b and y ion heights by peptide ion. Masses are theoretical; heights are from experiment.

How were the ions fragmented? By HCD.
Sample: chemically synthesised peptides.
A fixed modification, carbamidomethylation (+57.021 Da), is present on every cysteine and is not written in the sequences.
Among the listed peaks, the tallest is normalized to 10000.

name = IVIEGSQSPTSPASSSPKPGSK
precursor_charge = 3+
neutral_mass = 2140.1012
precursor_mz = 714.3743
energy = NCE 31
No.                   peak_mz               relative abundance    label
=======================================================================================
1                     1414.717              670                   y15
2                     1327.685              2051                  y14
3                     1230.632              403                   y13
4                     1129.585              698                   y12
5                     1042.553              3384                  y11
6                     1014.516              263                   y21^2+
7                     964.982               2235                  y20^2+
8                     945.500               595                   y10
9                     908.440               2625                  y19^2+
10                    874.463               1213                  y9
11                    843.918               3782                  y18^2+
12                    815.408               930                   y17^2+
13                    814.430               364                   b8
14                    787.431               908                   y8
15                    771.892               665                   y16^2+
16                    727.398               262                   b7
17                    707.862               3406                  y15^2+
18                    700.399               873                   y7
19                    664.346               5005                  y14^2+
20                    615.820               292                   y13^2+
21                    613.367               1577                  y6
22                    599.340               183                   b6
23                    565.296               1169                  y12^2+
24                    521.780               1967                  y11^2+
25                    516.314               135                   y5
26                    512.308               226                   b5
27                    473.254               153                   y10^2+
28                    455.286               751                   b4
29                    437.735               231                   y9^2+
30                    394.219               79                    y8^2+
31                    388.219               3743                  y4
32                    350.703               126                   y7^2+
33                    326.244               1753                  b3
34                    307.187               76                    y6^2+
35                    291.166               177                   y3
36                    234.145               120                   y2
37                    213.160               10000                 b2
38                    147.113               189                   y1

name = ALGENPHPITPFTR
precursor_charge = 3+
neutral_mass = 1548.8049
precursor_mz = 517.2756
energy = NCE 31
No.                   peak_mz               relative abundance    label
=======================================================================================
1                     1065.584              358                   y9
2                     968.531               388                   y8
3                     831.472               5679                  y7
4                     739.891               937                   y13^2+
5                     734.420               288                   y6
6                     683.349               10000                 y12^2+
7                     654.838               364                   y11^2+
8                     621.336               567                   y5
9                     590.317               381                   y10^2+
10                    533.296               1188                  y9^2+
11                    520.288               569                   y4
12                    484.769               947                   y8^2+
13                    416.240               414                   y7^2+
14                    242.150               137                   b3
15                    185.128               1191                  b2
16                    175.119               233                   y1

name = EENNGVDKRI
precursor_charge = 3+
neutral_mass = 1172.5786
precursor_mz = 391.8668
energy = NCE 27
No.                   peak_mz               relative abundance    label
=======================================================================================
1                     801.458               538                   y7
2                     687.415               2595                  y6
3                     630.393               778                   y5
4                     544.200               367                   b5
5                     531.325               6284                  y4
6                     522.775               1940                  y9^2+
7                     458.254               10000                 y8^2+
8                     416.298               4641                  y3
9                     401.233               4473                  y7^2+
10                    344.211               6128                  y6^2+
11                    315.700               861                   y5^2+
12                    288.203               1444                  y2
13                    266.166               1835                  y4^2+
14                    259.092               389                   b2
15                    208.653               555                   y3^2+
16                    132.102               341                   y1

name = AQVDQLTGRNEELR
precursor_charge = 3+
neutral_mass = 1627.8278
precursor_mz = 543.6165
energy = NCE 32
No.                   peak_mz               relative abundance    label
=======================================================================================
1                     779.403               266                   y13^2+
2                     715.373               10000                 y12^2+
3                     671.323               98                    b12^2+
4                     665.839               4504                  y11^2+
5                     660.331               120                   y5
6                     608.326               3096                  y10^2+
7                     546.288               32                    y4
8                     544.296               1035                  y9^2+
9                     487.754               672                   y8^2+
10                    437.230               336                   y7^2+
11                    417.246               223                   y3
12                    408.720               26                    y6^2+
13                    299.171               153                   b3
14                    288.203               1207                  y2
15                    200.103               2507                  b2
16                    175.119               344                   y1

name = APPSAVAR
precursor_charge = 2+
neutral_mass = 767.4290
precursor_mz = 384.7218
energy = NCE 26
No.                   peak_mz               relative abundance    label
=======================================================================================
1                     600.346               10000                 y6
2                     503.294               734                   y5
3                     416.262               651                   y4
4                     349.203               3623                  y7^2+
5                     300.677               1065                  y6^2+
6                     175.119               1702                  y1
7                     169.097               2108                  b2

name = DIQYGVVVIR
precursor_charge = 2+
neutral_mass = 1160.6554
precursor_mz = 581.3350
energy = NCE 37
No.                   peak_mz               relative abundance    label
=======================================================================================
1                     933.552               3616                  y8
2                     805.493               8818                  y7
3                     775.398               399                   b7
4                     676.330               49                    b6
5                     642.430               10000                 y6
6                     585.408               1289                  y5
7                     577.262               119                   b5
8                     520.240               128                   b4
9                     486.340               4351                  y4
10                    387.271               2360                  y3
11                    357.177               1702                  b3
12                    293.208               25                    y5^2+
13                    288.203               1220                  y2
14                    229.118               2808                  b2
15                    175.119               2654                  y1

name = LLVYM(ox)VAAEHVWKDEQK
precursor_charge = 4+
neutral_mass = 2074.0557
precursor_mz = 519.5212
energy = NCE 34
No.                   peak_mz               relative abundance    label
=======================================================================================
1                     1340.659              377                   y11
2                     1198.585              379                   y9
3                     1069.542              913                   y8
4                     932.484               1558                  y7
5                     924.951               368                   y15^2+
6                     875.417               1637                  y14^2+
7                     833.415               3547                  y6
8                     793.885               3218                  y13^2+
9                     735.411               442                   b6
10                    720.367               5762                  y12^2+
11                    670.833               6753                  y11^2+
12                    654.664               212                   y16^3+
13                    647.336               1600                  y5
14                    636.343               1830                  b5
15                    635.315               5063                  y10^2+
16                    621.831               263                   b11^2+
17                    599.796               1919                  y9^2+
18                    583.947               1051                  y14^3+
19                    535.275               2175                  y8^2+
20                    519.615               583                   b13^3+
21                    489.307               1388                  b4
22                    466.745               338                   y7^2+
23                    447.558               351                   y11^3+
24                    404.214               999                   y3
25                    326.244               2094                  b3
26                    275.171               1381                  y2
27                    227.175               10000                 b2
28                    147.113               1993                  y1

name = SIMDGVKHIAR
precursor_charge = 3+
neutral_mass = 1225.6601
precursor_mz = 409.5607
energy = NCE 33
No.                   peak_mz               relative abundance    label
=======================================================================================
1                     895.511               2139                  y8
2                     780.484               1995                  y7
3                     723.462               435                   y6
4                     624.394               7212                  y5
5                     570.321               184                   y10^2+
6                     513.779               7446                  y9^2+
7                     496.299               10000                 y4
8                     448.259               4915                  y8^2+
9                     390.746               6406                  y7^2+
10                    366.191               119                   b7^2+
11                    362.235               499                   y6^2+
12                    359.240               3096                  y3
13                    312.701               2290                  y5^2+
14                    248.653               1807                  y4^2+
15                    246.156               1799                  y2
16                    201.123               2632                  b2
17                    175.119               3943                  y1

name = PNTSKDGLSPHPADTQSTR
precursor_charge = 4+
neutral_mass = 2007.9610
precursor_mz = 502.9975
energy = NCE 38
No.                   peak_mz               relative abundance    label
=======================================================================================
1                     875.422               10000                 y8
2                     805.400               1179                  y15^2+
3                     778.369               5000                  y7
4                     741.353               1821                  y14^2+
5                     707.332               4270                  y6
6                     683.839               1306                  y13^2+
7                     598.786               1053                  y11^2+
8                     592.305               4302                  y5
9                     567.781               1032                  b11^2+
10                    555.270               1207                  y10^2+
11                    506.744               1737                  y9^2+
12                    491.257               652                   y4
13                    438.215               3311                  y8^2+
14                    363.199               2698                  y3
15                    322.156               1492                  b6^2+
16                    313.151               1225                  b3
17                    212.103               3657                  b2
18                    175.119               2739                  y1

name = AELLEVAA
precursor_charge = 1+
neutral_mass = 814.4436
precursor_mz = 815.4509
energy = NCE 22
No.                   peak_mz               relative abundance    label
=======================================================================================
1                     726.403               6753                  b7
2                     655.366               10000                 b6
3                     615.371               336                   y6
4                     556.298               5005                  b5
5                     502.287               469                   y5
6                     427.255               1296                  b4
7                     389.203               796                   y4
8                     314.171               1403                  b3
9                     260.160               92                    y3
10                    201.087               143                   b2
11                    161.092               80                    y2

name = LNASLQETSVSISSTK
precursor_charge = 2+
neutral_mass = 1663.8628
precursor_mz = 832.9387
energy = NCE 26
No.                   peak_mz               relative abundance    label
=======================================================================================
1                     1551.786              1184                  y15
2                     1366.706              2734                  y13
3                     1279.674              3965                  y12
4                     1166.590              8330                  y11
5                     1038.531              10000                 y10
6                     909.489               7544                  y9
7                     808.441               4182                  y8
8                     622.341               6094                  y6
9                     535.309               1779                  y5
10                    422.225               5859                  y4
11                    386.203               3540                  b4
12                    335.193               1826                  y3
13                    299.171               3733                  b3
14                    228.134               7422                  b2

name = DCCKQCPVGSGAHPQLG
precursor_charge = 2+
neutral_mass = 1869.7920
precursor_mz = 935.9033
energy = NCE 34
No.                   peak_mz               relative abundance    label
=======================================================================================
1                     1457.572              673                   b13
2                     1435.711              224                   y14
3                     1320.513              505                   b12
4                     1307.616              550                   y13
5                     1179.557              3032                  y12
6                     1048.401              580                   b8
7                     1019.527              6846                  y11
8                     949.332               263                   b7
9                     922.474               804                   y10
10                    898.387               345                   b16^2+
11                    878.390               550                   y16^2+
12                    852.280               3008                  b6
13                    841.845               825                   b15^2+
14                    823.406               4192                  y9
15                    798.375               330                   y15^2+
16                    777.816               273                   b14^2+
17                    729.290               1002                  b13^2+
18                    718.359               428                   y14^2+
19                    692.249               4897                  b5
20                    679.352               1479                  y7
21                    622.331               299                   y6
22                    564.190               1249                  b4
23                    551.294               2206                  y5
24                    436.096               3906                  b3
25                    414.235               10000                 y4
26                    317.182               1261                  y3
27                    276.065               5527                  b2
28                    189.123               126                   y2

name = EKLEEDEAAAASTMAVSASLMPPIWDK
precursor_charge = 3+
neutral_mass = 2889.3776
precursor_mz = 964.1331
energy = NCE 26
No.                   peak_mz               relative abundance    label
=======================================================================================
1                     1646.758              291                   b16
2                     1547.689              460                   b15
3                     1343.703              511                   y12
4                     1244.634              1210                  y11
5                     1157.602              778                   y10
6                     1086.565              1458                  y9
7                     1068.495              404                   b21^2+
8                     1015.458              693                   b9
9                     999.533               732                   y8
10                    946.433               547                   b19^2+
11                    944.421               351                   b8
12                    902.917               294                   b18^2+
13                    886.449               3176                  y7
14                    873.384               289                   b7
15                    867.399               620                   b17^2+
16                    823.883               1097                  b16^2+
17                    774.348               1305                  b15^2+
18                    755.409               10000                 y6
19                    744.341               396                   b6
20                    738.830               567                   b14^2+
21                    658.356               713                   y5
22                    579.270               401                   b11^2+
23                    448.219               1295                  y3
24                    371.229               288                   b3
25                    262.140               546                   y2
26                    147.113               843                   y1

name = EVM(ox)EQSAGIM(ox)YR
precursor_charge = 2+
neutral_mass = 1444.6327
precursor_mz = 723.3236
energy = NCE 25
No.                   peak_mz               relative abundance    label
=======================================================================================
1                     1217.529              1279                  y10
2                     1070.494              4595                  y9
3                     961.430               267                   b9
4                     941.451               4958                  y8
5                     848.345               177                   b8
6                     813.392               10000                 y7
7                     791.324               322                   b7
8                     726.360               5249                  y6
9                     720.287               564                   b6
10                    658.802               402                   y11^2+
11                    655.323               7061                  y5
12                    633.255               666                   b5
13                    609.268               3311                  y10^2+
14                    598.302               1128                  y4
15                    505.196               698                   b4
16                    485.218               3616                  y3
17                    376.154               1624                  b3
18                    338.182               1509                  y2
19                    229.118               706                   b2
20                    175.119               742                   y1